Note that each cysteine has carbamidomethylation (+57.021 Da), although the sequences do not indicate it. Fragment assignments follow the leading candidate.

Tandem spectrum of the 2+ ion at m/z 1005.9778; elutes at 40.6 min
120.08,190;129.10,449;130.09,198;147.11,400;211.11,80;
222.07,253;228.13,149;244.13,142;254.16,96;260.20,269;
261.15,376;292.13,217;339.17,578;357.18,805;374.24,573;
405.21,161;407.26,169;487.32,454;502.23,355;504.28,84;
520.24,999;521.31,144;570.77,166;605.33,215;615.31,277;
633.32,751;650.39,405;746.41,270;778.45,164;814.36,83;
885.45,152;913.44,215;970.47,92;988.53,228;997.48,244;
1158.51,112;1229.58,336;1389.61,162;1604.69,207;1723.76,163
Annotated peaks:
* 147.11 = y1 +K
* 260.20 = y2 +L
* 407.26 = y3 +F
* 521.31 = y4 +N
* 254.16 = b2 +RP
* 814.36 = b7
* 913.44 = b8 +V
* 970.47 = b9 +G
* 1229.58 = b12 +STA
* 1389.61 = b13 +C
* 1604.69 = b15 +TN
* 129.10 = y1-H2O
* 130.09 = y1-NH3
* 504.28 = y4-NH3
* 605.33 = y5-NH3
* 520.24 = b10-H2O²⁺
* 570.77 = b11-H2O²⁺
* 997.48 = prec-NH3²⁺
* 244.13 = internal SVG
* 120.08 = immonium F
Likeliest peptide: RPEEQSSVGSTACTNFLK
Conf.: confident
Modifications: only the fixed ones; Formula: C83H135N25O31S; Precursor error: -3.3 ppm; Bond coverage: 10 of 17; Precursor neutral mass: 2009.941 Da; Order not shown by the fragments: R1-P2, E3-S7, S10-A12

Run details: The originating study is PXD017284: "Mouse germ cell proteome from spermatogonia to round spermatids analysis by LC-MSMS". Species sampled: Mus musculus. Recorded for this sample: material: male germ cells; fraction: fraction 2. The digesting enzyme was trypsin. The mass spectrometer used was Q Exactive HF, with HCD as the fragmentation method.